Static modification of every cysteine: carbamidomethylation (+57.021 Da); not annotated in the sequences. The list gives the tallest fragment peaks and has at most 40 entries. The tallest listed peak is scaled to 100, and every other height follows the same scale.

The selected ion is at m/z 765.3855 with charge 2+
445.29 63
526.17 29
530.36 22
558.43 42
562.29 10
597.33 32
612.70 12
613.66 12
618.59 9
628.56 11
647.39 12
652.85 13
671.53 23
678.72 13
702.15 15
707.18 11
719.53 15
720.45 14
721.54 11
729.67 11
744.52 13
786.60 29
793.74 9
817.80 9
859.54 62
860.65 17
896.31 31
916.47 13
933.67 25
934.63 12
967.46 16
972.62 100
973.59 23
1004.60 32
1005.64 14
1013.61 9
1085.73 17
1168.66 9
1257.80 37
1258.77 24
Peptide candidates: {"[Delta:H(2)C(2)]-VFGDILDFAYTSR": "fairly high"}
Modified residues: an acetaldehyde adduct on the N-terminus | Monoisotopic mass: 1528.7562 Da | Matched intensity: 66% | Bonds covered: 7 of 12 | Protein match: POZ-, AT hook-, and zinc finger-containing protein 1 (PATZ1, Q9HBE1) | Taxon: Homo sapiens | Observed mass: 1528.756 Da | Order not shown by the fragments: V1-F2, G3-D4, Y10-R13
Fragment ions:
445.29 63 b4
526.17 29 ?
530.36 22 a5
558.43 42 b5
562.29 10 ?
597.33 32 y5
612.70 12 ?
613.66 12 ?
618.59 9 ?
628.56 11 ?
647.39 12 ?
652.85 13 ?
671.53 23 b6
678.72 13 ?
702.15 15 ?
707.18 11 ?
719.53 15 ?
720.45 14 ?
721.54 11 ?
729.67 11 ?
744.52 13 y6
786.60 29 b7
793.74 9 ?
817.80 9 ?
859.54 62 y7
860.65 17 y7 13C
896.31 31 ?
916.47 13 ?
933.67 25 b8
934.63 12 b8 13C
967.46 16 ?
972.62 100 y8
973.59 23 y8 13C
1004.60 32 b9
1005.64 14 b9 13C
1013.61 9 ?
1085.73 17 y9
1168.66 9 ?
1257.80 37 y11
1258.77 24 y11 13C

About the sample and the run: This sample is of Homo sapiens origin. The sample: strain: MDA-MB-231; material: cells; extract: avidin pulldown of biotinylated proteins. Digestion: trypsin. The mass spectrometer used for acquisition was LTQ Orbitrap Velos. Fragment m/z values are accurate only to about 0.5.